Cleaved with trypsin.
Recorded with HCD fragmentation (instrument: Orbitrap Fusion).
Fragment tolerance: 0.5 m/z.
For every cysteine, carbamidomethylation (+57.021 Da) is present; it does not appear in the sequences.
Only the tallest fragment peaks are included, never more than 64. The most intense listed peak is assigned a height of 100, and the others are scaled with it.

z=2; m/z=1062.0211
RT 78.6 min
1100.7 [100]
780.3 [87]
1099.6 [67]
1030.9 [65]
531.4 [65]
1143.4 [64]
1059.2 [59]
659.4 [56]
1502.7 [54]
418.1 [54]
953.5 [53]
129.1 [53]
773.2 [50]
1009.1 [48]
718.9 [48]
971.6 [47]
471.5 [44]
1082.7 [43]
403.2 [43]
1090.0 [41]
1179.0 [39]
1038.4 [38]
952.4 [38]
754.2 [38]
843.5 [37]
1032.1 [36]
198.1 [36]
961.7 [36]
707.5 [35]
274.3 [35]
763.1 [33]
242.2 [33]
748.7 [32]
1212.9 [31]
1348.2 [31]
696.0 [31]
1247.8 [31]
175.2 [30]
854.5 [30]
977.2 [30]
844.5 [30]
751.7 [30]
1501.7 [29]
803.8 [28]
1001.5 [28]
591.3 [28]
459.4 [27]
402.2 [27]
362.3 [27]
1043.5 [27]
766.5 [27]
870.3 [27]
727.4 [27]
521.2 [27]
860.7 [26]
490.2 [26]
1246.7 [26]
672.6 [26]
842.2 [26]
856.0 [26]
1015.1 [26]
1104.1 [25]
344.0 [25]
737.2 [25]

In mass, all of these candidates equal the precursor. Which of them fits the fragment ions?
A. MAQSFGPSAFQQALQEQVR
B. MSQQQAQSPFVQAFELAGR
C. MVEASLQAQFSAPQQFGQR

Selected: A, MAQSFGPSAFQQALQEQVR. Per candidate, the matched b and y ions number 14 for A, 2 for B and 4 for C.

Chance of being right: 99%
Assigned peaks: {"175.2": "y1", "274.3": "y2", "402.2": "y3", "418.1": "b4", "531.4": "y4", "659.4": "y5", "751.7": "y13(2+)", "843.5": "y7", "971.6": "y8", "1099.6": "y9", "1246.7": "y10", "1501.7": "y13"}